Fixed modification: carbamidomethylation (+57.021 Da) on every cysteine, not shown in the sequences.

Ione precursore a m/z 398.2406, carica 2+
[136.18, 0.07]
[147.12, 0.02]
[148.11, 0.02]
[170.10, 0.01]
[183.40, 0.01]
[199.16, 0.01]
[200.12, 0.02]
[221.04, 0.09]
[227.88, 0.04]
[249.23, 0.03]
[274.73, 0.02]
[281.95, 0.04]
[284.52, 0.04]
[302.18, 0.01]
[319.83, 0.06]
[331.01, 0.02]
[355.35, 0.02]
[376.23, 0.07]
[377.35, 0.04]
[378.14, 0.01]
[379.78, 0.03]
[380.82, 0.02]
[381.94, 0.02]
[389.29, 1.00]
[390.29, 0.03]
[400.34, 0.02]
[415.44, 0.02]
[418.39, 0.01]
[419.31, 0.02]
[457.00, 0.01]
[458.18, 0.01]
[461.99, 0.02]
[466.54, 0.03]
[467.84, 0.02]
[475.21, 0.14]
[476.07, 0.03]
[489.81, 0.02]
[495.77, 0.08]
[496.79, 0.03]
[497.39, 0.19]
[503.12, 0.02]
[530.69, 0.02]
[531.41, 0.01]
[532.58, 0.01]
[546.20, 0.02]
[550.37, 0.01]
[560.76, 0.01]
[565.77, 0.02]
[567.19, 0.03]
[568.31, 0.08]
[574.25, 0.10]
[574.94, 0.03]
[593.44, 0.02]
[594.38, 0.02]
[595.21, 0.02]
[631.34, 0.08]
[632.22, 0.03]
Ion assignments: parent-18^2 = 389.29 | b5-18 = 475.21 | b5-18 isotope = 476.07 | y5 = 497.39 | y6 = 568.31 | b7-18 = 631.34
Best hit: QVAPPGVK
Confidence in the match: low, 60%
Runners-up: other [low, 40%]

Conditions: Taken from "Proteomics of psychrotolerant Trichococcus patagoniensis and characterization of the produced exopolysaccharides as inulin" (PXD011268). organism=Trichococcus patagoniensis. Sample conditions: strain: DSM 18806T; material: cells; treatment: growth at 30 °C; extract: French press lysate, in-gel tryptic digest; fraction: gel slice d. Proteolysis: trypsin. MS/MS on LTQ Orbitrap, fragmentation by CID. Fragment m/z values are accurate only to about 0.5.